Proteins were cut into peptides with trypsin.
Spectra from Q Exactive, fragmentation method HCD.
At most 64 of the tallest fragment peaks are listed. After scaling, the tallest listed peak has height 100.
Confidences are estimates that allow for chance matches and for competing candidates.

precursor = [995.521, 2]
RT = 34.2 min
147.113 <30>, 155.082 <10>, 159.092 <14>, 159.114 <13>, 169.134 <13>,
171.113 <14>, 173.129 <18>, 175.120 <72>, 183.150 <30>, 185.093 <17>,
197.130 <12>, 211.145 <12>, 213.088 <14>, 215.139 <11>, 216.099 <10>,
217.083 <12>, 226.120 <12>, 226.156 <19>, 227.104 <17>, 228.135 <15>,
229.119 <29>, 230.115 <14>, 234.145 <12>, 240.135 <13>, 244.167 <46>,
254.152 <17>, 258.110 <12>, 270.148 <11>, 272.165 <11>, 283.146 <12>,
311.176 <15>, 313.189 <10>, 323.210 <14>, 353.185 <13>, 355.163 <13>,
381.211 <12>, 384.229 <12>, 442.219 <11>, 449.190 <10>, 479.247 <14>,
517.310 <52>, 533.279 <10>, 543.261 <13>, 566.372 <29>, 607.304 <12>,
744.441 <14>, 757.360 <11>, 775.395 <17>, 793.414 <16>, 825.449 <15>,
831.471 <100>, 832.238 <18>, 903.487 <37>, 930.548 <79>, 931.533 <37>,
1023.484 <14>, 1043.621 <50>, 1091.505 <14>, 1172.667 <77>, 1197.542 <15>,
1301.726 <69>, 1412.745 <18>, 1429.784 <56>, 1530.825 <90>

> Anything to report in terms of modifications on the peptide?
No reportable modification.

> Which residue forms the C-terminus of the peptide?
Arginine, R.

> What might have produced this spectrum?
TGIGMTQEELVSNLGTIAR
Estimated confidence: almost certain

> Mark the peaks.
171.113 = int. GI, 175.120 = y1, 197.130 = int. TI-H2O, 215.139 = int. TI, 228.135 = int. NL, 230.115 = int. TQ, 244.167 = a3, 254.152 = b3-H2O, 258.110 = int. QE, 272.165 = b3, 311.176 = b4-H2O, 442.219 = b5-H2O, 517.310 = y5, 543.261 = b6-H2O, 744.441 = y7, 831.471 = y8, 930.548 = y9, 1043.621 = y10, 1172.667 = y11, 1301.726 = y12, 1412.745 = y13-NH3, 1429.784 = y13, 1530.825 = y14

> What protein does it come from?
Heat shock protein 75 kDa, mitochondrial (TRAP1, Q12931), residues 159 to 177.